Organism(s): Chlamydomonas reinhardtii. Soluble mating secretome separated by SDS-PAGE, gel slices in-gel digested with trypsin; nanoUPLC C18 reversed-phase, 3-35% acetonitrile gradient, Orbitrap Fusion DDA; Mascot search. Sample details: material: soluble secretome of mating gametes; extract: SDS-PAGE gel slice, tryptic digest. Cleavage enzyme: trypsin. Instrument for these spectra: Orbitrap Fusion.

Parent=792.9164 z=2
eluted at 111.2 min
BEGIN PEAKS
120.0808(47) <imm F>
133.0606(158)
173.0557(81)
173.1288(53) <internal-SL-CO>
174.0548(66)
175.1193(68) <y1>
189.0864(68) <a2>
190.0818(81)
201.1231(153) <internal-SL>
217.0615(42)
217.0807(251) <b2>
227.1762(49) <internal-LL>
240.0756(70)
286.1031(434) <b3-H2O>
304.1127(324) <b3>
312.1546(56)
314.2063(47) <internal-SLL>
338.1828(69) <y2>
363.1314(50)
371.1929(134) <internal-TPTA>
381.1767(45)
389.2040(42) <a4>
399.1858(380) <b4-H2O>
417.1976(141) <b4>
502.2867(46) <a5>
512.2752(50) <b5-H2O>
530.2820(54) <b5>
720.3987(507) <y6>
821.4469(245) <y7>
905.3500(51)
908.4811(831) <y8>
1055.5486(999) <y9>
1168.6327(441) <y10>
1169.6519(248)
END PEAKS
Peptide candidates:
  SESLLFSTPTAIYR - 99%
Modifications: none | Elemental formula: C72H113N17O23 | Calculated mass: 1583.8195 Da | Intensity explained: 85% | Species: Chlamydomonas reinhardtii | Order not fixed by the main ion series: S1-E2, P9-I12